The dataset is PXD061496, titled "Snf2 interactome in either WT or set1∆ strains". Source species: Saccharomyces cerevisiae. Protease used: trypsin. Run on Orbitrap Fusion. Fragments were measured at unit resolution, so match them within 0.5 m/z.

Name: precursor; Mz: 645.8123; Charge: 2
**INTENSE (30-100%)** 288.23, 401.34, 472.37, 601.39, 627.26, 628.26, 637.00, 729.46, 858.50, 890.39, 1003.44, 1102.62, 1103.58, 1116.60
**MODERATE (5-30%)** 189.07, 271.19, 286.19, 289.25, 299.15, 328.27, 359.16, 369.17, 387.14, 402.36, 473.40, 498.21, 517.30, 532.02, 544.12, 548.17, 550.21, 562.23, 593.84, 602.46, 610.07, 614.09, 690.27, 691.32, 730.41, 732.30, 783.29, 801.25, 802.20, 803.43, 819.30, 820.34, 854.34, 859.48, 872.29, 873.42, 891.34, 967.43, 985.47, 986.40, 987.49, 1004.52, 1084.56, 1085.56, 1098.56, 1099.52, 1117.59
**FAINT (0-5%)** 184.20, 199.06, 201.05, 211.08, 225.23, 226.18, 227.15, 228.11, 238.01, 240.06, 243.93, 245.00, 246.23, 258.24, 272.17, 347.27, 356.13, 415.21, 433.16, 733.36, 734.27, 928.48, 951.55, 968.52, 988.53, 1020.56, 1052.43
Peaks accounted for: 288.23 y2 +LR | 401.34 y3 +L | 472.37 y4 +A | 601.39 y5 +E | 729.46 y6 +Q | 858.50 y7 +E | 987.49 y8 +E | 1102.62 y9 +S[Formyl] | 189.07 b2 +ST | 433.16 b4 +S[Formyl]E | 562.23 b5 +E | 690.27 b6 +Q | 819.30 b7 +E | 890.39 b8 +A | 1003.44 b9 +L | 1116.60 b10 +L | 271.19 y2-NH3 | 1084.56 y9-H2O | 286.19 b3-H2O | 415.21 b4-H2O | 544.12 b5-H2O | 801.25 b7-H2O | 872.29 b8-H2O | 985.47 b9-H2O | 1098.56 b10-H2O | 637.00 precursor-H2O++ | 402.36 y3 M+1 | 473.40 y4 M+1 | 691.32 b6 M+1 | 730.41 y6 M+1 | 820.34 b7 M+1 | 859.48 y7 M+1 | 891.34 b8 M+1 | 988.53 y8 M+1 | 1004.52 b9 M+1 | 1103.58 y9 M+1 | 1117.59 b10 M+1
Suggested sequence: STS[Formyl]EEQEALLR (confidence 90%)
Modifications: formylation on S3; Calculated monoisotopic mass: 1289.6099 Da; Precursor mass error: +0.1 ppm; Matched intensity: 69%; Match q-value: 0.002; Protein's organism: Saccharomyces cerevisiae; Precursor neutral mass: 1289.610 Da; Residues the ladder does not order: S1-T2